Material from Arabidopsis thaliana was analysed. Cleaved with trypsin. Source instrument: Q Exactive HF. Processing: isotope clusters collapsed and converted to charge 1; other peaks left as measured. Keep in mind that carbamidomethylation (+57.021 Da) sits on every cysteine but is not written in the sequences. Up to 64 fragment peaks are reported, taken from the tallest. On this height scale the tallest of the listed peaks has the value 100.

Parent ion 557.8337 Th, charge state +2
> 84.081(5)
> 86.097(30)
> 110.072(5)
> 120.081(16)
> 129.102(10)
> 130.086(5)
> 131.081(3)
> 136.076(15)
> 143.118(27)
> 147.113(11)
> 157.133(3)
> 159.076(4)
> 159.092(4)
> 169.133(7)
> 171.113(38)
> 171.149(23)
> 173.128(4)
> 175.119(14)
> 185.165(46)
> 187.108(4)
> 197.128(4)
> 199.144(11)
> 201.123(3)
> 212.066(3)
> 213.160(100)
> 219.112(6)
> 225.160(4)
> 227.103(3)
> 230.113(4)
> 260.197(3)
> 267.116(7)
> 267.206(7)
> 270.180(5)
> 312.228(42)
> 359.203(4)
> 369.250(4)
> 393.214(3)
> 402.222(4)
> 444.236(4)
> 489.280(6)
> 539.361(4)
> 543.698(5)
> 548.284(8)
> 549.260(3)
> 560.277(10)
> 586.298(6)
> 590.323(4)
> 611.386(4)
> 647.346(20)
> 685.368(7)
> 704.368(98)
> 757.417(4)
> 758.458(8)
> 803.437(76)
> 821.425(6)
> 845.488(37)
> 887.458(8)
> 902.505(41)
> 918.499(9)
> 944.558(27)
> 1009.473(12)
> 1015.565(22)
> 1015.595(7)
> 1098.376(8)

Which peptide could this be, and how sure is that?
VAVSFTHIIK, probability 98%

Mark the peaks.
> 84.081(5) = imm. K-NH3
> 86.097(30) = imm. L/I
> 110.072(5) = imm. H
> 120.081(16) = imm. F
> 129.102(10) = y1-H2O
> 130.086(5) = y1-NH3
> 131.081(3) = ?
> 136.076(15) = ?
> 143.118(27) = a2
> 147.113(11) = y1
> 157.133(3) = ?
> 159.076(4) = ?
> 159.092(4) = ?
> 169.133(7) = ?
> 171.113(38) = b2
> 171.149(23) = ?
> 173.128(4) = ?
> 175.119(14) = ?
> 185.165(46) = ?
> 187.108(4) = ?
> 197.128(4) = ?
> 199.144(11) = ?
> 201.123(3) = ?
> 212.066(3) = ?
> 213.160(100) = ?
> 219.112(6) = ?
> 225.160(4) = ?
> 227.103(3) = ?
> 230.113(4) = ?
> 260.197(3) = y2
> 267.116(7) = ?
> 267.206(7) = ?
> 270.180(5) = b3
> 312.228(42) = ?
> 359.203(4) = ?
> 369.250(4) = ?
> 393.214(3) = ?
> 402.222(4) = ?
> 444.236(4) = ?
> 489.280(6) = ?
> 539.361(4) = ?
> 543.698(5) = ?
> 548.284(8) = ?
> 549.260(3) = ?
> 560.277(10) = ?
> 586.298(6) = ?
> 590.323(4) = ?
> 611.386(4) = y5
> 647.346(20) = ?
> 685.368(7) = ?
> 704.368(98) = ?
> 757.417(4) = ?
> 758.458(8) = y6
> 803.437(76) = ?
> 821.425(6) = ?
> 845.488(37) = y7
> 887.458(8) = ?
> 902.505(41) = ?
> 918.499(9) = ?
> 944.558(27) = y8
> 1009.473(12) = ?
> 1015.565(22) = ?
> 1015.595(7) = y9
> 1098.376(8) = ?
Looks chimeric with: VLVVGGTGSLGR (2+), giving 175.119 y1, 213.160 b2, 312.228 b3, 489.280 y5, 590.323 y6, 647.346 y7, 704.368 y8, 803.437 y9, 902.505 y10